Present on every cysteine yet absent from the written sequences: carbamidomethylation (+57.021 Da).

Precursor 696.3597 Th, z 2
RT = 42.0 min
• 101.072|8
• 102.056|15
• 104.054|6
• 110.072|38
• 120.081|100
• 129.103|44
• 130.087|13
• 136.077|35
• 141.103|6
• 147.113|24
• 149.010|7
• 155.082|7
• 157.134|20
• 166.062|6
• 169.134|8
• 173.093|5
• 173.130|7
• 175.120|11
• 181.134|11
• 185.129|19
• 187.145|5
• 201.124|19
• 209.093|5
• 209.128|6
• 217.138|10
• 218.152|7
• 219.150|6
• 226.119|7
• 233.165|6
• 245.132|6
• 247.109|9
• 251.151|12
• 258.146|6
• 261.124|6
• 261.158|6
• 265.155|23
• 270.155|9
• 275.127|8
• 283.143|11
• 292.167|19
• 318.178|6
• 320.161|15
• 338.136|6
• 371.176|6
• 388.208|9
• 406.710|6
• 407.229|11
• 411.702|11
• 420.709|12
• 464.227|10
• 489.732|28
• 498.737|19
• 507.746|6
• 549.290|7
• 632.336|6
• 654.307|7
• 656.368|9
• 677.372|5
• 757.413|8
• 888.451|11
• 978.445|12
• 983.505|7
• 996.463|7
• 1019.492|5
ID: IHHHESVSSLFV
Confidence: 99%
Not ruled out: none in contention
Mods: none; Formula: C63H94N18O18; Bonds covered: 8 of 11; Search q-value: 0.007; Taxon: Kuenenia stuttgartiensis; Observed mass: 1390.705 Da; Residues whose order the peaks leave open: I1-H2, H4-E5, F11-V12
Interpreted peaks: y2 265.155, b2 251.151, b3 388.208, b5 654.307, b6^2 371.176, b7^2 420.709, b8^2 464.227, b9^2 507.746, b7-18^2 411.702, b9-18 996.463, b9-18^2 498.737, immonium E 102.056, immonium H 110.072, immonium F 120.081

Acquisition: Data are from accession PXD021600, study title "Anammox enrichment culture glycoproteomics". Species listed for the study: Candidatus Kuenenia stuttgartensis and Candidatus Brocadia sapporoensis. Experimental condition: material: enrichment culture biomass. Digestion: trypsin. The instrument was Q Exactive, and the fragmentation method was HCD.